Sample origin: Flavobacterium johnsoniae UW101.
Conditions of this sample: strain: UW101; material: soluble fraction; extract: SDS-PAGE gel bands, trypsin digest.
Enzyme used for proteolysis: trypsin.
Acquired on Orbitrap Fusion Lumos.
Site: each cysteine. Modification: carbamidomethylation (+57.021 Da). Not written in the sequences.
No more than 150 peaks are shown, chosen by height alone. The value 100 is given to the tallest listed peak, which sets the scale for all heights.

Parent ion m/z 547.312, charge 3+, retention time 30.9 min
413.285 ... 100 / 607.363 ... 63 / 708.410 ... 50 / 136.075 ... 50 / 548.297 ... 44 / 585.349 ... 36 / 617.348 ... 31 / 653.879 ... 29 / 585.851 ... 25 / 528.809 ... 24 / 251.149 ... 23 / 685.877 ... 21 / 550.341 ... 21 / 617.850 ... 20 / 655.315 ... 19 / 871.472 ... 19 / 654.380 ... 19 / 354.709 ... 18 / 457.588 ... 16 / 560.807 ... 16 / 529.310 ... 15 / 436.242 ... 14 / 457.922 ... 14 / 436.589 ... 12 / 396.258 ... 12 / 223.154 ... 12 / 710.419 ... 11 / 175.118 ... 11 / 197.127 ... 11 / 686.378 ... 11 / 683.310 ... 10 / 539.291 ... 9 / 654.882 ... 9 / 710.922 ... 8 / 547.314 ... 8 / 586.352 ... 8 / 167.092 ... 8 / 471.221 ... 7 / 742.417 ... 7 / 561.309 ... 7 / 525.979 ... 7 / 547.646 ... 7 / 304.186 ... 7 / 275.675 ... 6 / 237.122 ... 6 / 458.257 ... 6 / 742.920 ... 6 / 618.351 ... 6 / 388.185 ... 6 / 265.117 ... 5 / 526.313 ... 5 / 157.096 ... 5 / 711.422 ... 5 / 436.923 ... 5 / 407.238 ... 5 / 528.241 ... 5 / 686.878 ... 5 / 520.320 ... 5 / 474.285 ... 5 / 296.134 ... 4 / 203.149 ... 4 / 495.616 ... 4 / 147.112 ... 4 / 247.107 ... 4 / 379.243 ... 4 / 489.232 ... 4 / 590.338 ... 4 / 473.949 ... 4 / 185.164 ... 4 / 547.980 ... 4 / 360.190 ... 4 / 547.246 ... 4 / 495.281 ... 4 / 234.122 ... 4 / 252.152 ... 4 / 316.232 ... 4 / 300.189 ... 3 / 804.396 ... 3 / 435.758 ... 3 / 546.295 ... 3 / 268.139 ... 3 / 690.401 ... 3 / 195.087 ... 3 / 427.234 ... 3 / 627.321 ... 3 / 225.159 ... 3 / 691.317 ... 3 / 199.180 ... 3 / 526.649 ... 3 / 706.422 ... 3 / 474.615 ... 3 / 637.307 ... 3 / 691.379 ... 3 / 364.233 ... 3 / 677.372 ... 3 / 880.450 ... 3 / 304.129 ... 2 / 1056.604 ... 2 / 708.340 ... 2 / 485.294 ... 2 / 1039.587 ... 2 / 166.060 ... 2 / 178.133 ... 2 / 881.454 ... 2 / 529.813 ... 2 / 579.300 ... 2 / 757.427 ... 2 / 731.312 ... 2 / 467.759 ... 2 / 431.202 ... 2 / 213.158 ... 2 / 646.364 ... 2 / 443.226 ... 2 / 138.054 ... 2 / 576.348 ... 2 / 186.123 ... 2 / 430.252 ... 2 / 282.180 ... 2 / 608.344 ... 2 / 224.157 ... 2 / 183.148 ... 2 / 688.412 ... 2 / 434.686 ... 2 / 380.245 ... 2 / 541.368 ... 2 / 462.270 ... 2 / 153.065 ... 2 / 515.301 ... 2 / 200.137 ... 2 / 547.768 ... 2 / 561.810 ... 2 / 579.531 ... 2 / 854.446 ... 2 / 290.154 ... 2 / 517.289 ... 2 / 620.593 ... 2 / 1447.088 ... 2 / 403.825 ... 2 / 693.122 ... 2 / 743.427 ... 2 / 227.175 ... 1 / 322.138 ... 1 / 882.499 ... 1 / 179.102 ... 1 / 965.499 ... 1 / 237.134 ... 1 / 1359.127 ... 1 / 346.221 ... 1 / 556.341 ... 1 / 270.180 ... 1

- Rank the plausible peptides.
  * GVLHLSVLIETM(ox)RR: 0.99

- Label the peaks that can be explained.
  175.118,y1
579.300,y4
290.154,y4 2+
708.340,y5
467.759,y7 2+
517.289,y8 2+
560.807,y9 2+
617.348,y10 2+
685.877,y11 2+
457.588,y11 3+
742.417,y12 2+
495.281,y12 3+
157.096,b2
270.180,b3
407.238,b4
520.320,b5
706.422,b7
515.301,y4-CH4SO
691.317,y5-NH3
757.427,y6-CH4SO
804.396,y6-NH3
435.758,y7-CH4SO 2+
485.294,y8-CH4SO 2+
1056.604,y9-CH4SO
528.809,y9-CH4SO 2+
585.349,y10-CH4SO 2+
608.344,y10-H2O 2+
653.879,y11-CH4SO 2+
710.419,y12-CH4SO 2+
688.412,b7-H2O
379.243,a4
525.979,precursor-CH4SO 3+
547.314,precursor 3+
282.180,internal LSV-H2O
300.189,internal LSV
364.233,internal LHL
380.245,a4 isotope
457.922,y11 3+ isotope
458.257,y11 3+ 2nd isotope
495.616,y12 3+ isotope
526.313,precursor-CH4SO 3+ isotope
526.649,precursor-CH4SO 3+ 2nd isotope
529.310,y9-CH4SO 2+ isotope
529.813,y9-CH4SO 2+ 2nd isotope
547.646,precursor 3+ isotope
547.980,precursor 3+ 2nd isotope
561.309,y9 2+ isotope
561.810,y9 2+ 2nd isotope
585.851,y10-CH4SO 2+ isotope
586.352,y10-CH4SO 2+ 2nd isotope
617.850,y10 2+ isotope
618.351,y10 2+ 2nd isotope
654.380,y11-CH4SO 2+ isotope
654.882,y11-CH4SO 2+ 2nd isotope
686.378,y11 2+ isotope
686.878,y11 2+ 2nd isotope
710.922,y12-CH4SO 2+ isotope
711.422,y12-CH4SO 2+ 2nd isotope
742.920,y12 2+ isotope
743.427,y12 2+ 2nd isotope